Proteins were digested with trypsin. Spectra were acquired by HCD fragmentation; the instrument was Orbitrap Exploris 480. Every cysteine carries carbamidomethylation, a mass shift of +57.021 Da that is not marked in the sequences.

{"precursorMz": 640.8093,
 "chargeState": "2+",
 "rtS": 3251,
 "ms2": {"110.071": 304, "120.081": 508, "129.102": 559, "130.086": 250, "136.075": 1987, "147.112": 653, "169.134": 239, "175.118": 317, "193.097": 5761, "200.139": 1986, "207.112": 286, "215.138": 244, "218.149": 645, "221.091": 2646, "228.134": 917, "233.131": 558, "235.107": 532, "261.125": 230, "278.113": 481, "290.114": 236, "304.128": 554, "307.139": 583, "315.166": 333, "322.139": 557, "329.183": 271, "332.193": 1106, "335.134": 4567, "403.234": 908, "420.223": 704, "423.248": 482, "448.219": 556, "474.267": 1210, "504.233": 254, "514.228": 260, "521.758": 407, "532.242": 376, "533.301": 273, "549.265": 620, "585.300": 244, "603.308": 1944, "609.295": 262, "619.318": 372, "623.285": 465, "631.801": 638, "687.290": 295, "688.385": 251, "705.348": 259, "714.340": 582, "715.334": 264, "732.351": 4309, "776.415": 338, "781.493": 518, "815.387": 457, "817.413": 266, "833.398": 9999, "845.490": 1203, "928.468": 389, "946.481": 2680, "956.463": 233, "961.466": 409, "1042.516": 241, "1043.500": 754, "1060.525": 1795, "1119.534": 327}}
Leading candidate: GYNLTEEAANAK (confidence 0.99)
Mods: none; Explained intensity: 81%; Bonds covered: 9 of 11; Neutral mass: 1279.604 Da
Ion assignments:
m/z 129.102: y1-H2O
m/z 130.086: y1-NH3
m/z 136.075: Y immonium
m/z 147.112: y1
m/z 193.097: a2
m/z 200.139: y2-H2O
m/z 215.138: internal-LT
m/z 218.149: y2
m/z 221.091: b2
m/z 228.134: internal-NL
m/z 278.113: internal-YN
m/z 307.139: a3
m/z 315.166: y3-NH3
m/z 329.183: internal-NLT
m/z 332.193: y3
m/z 335.134: b3
m/z 420.223: a4
m/z 448.219: b4
m/z 474.267: y5
m/z 521.758: y10-H2O^2+
m/z 532.242: b5-NH3
m/z 549.265: b5
m/z 585.300: y6-H2O
m/z 603.308: y6
m/z 631.801: prec-H2O^2+
m/z 714.340: y7-H2O
m/z 732.351: y7
m/z 815.387: y8-H2O
m/z 833.398: y8
m/z 928.468: y9-H2O
m/z 946.481: y9
m/z 1042.516: y10-H2O
m/z 1043.500: y10-NH3
m/z 1060.525: y10